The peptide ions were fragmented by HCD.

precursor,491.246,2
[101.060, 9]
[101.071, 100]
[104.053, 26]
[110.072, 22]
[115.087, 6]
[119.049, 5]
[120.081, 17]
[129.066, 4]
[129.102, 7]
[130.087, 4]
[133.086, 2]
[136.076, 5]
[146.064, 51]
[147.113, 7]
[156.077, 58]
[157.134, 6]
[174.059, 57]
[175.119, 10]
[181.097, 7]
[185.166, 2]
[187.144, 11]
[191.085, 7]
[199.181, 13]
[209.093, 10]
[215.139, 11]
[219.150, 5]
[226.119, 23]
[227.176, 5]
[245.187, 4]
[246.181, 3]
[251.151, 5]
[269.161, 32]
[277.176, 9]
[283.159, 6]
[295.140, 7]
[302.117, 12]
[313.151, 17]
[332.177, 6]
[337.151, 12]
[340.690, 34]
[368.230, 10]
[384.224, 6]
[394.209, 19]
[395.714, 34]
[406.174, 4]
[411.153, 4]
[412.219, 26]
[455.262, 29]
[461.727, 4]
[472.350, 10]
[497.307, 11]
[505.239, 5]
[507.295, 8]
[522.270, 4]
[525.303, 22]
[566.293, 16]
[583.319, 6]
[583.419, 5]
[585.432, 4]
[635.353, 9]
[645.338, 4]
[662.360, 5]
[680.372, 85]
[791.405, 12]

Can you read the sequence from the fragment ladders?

The neutral mass of the precursor (m/z 491.246, 2+) is 980.477 Da.

Here is the y series, read from the C-terminus and starting from water plus a proton (19.018):
y1 156.077: +137.059 = H
y2 269.161: +113.084 = L/I
y3 368.230: +99.069 = V
y4 455.262: +87.032 = S
y5 583.319: +128.057 = Q
y6 680.372: +97.053 = P
Last y ion to whole peptide (MH+): 301.11 = tentatively D + W, order unknown

b fragments, read from the N-terminus, starting with one proton (1.007):
b1 174.059: +173.052 = M with the terminal +42.01
b2 302.117: +128.058 = Q

The peptide assignment is [+42.0106]-MQPQSVLH, for which the calculated mass is 980.475 Da. Telling L from I takes more than these masses.

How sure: very strong
Peaks accounted for: {"101.071": "Q immonium", "104.053": "M immonium", "110.072": "H immonium", "146.064": "a1", "156.077": "y1", "174.059": "b1", "226.119": "int(QP)", "251.151": "y2-H2O", "269.161": "y2", "283.159": "y5-H2O 2+", "295.140": "int(PQS-H2O)", "302.117": "b2", "313.151": "int(PQS)", "332.177": "y6-NH3 2+", "340.690": "y6 2+", "368.230": "y3", "395.714": "y7-H2O 2+", "412.219": "int(PQSV)", "455.262": "y4", "525.303": "int(PQSVL)", "566.293": "y5-NH3", "583.319": "y5", "662.360": "y6-H2O", "680.372": "y6", "791.405": "y7-NH3"}